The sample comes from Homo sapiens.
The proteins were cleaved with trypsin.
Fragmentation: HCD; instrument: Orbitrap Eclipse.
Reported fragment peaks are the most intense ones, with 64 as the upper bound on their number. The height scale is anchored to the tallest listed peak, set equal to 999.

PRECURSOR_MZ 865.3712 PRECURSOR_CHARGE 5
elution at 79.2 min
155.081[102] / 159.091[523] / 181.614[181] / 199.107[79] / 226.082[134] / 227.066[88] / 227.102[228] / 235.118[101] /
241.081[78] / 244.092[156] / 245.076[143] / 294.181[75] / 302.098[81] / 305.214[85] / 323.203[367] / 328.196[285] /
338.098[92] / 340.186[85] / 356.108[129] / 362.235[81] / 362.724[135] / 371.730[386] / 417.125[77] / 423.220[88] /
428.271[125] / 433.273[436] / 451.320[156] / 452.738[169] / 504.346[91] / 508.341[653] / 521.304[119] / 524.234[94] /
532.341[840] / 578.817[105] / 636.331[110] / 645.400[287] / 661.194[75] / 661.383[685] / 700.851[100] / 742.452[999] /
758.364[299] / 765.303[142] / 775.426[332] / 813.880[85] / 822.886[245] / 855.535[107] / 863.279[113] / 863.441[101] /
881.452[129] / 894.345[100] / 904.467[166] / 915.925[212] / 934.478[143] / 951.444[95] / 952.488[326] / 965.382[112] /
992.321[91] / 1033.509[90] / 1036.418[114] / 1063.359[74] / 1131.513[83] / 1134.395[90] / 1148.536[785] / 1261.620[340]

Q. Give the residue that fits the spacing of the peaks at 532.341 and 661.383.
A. Measured gap 129.042 versus residue mass 129.043: a match to glutamate (E).

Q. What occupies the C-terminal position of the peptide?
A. Lysine (K).

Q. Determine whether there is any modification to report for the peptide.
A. Yes, a TMTpro tag on the N-terminus, phosphorylation on S13, phosphorylation on S15 and a TMTpro tag on K33.

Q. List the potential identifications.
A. {"(tmtpro)-GAVENEEDLPELS(ph)DS(ph)GDEAAWEDEDDADLPHGK(tmtpro)": 0.99}

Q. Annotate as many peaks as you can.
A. 451.320 y1; 508.341 y2; 645.400 y3; 323.203 y3^2; 742.452 y4; 371.730 y4^2; 855.535 y5; 428.271 y5^2; 521.304 y7^2; 578.817 y8^2; 636.331 y9^2; 700.851 y10^2; 758.364 y11^2; 822.886 y12^2; 915.925 y13^2; 951.444 y14^2; 362.235 b1; 433.273 b2; 532.341 b3; 661.383 b4; 775.426 b5; 904.467 b6; 1033.509 b7; 1148.536 b8; 1261.620 b9; 813.880 y12-18^2; 1131.513 b8-17; 504.346 a3; 199.107 internal PE-28; 226.082 internal EN-18; 227.066 internal ED-18; 227.102 internal PE; 235.118 internal PH; 244.092 internal EN; 245.076 internal ED; 302.098 internal GDE; 340.186 internal LPE; 417.125 internal DDAD; 159.091 immonium W; 305.214 intact tag

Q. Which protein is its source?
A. Protein arginine N-methyltransferase 3 (PRMT3, O60678), residues 13 to 45.

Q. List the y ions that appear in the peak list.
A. y1, y2, y3, y4, y5, y7, y8, y9, y10, y11, y12, y13 and y14.

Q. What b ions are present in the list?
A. b1, b2, b3, b4, b5, b6, b7, b8 and b9.

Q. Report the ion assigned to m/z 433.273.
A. Peak m/z 433.273 -> b2: the first 2 residues (GA), charge 1+.